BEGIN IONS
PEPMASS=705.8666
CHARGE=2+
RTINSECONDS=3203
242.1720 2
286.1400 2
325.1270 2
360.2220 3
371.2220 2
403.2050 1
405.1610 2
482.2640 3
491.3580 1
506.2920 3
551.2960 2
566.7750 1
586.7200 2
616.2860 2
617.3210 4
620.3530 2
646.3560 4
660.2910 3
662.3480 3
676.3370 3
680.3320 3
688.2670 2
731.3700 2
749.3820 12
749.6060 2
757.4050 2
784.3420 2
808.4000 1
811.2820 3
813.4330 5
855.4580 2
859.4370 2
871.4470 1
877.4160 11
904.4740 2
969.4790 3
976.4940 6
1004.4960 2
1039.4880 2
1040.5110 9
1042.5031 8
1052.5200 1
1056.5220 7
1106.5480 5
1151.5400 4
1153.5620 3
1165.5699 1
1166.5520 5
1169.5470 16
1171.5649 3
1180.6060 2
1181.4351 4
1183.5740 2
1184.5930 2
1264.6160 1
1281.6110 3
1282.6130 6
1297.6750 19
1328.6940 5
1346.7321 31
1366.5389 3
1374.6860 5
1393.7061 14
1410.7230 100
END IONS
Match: LKEYQELM(ox)NVK
Match confidence: very high, 99%
Modified residues: oxidation on M8; Monoisotopic mass: 1409.7225 Da; Bonds covered: 6 of 10; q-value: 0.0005; Termini: one end was not made by the enzyme; Residues the ladder does not order: L1-K2, Y4-Q5, E6-L7, N9-V10
Fragment matches: parent (1410.7230) | y9 (1169.5470) | y6 (749.3820) | y8 (1040.5110) | y9-H2O (1151.5400) | b5 (662.3480) | y3 (360.2220) | b7 (904.4740) | y7-H2O (859.4370) | b3 (371.2220) | y6-H2O (731.3700) | b10 (1264.6160)

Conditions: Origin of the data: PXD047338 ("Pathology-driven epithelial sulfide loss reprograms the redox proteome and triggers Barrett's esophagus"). The sample comes from Homo sapiens. Sample conditions: material: esophageal biopsy. Digestion protease: trypsin. Instrument = timsTOF Pro 2.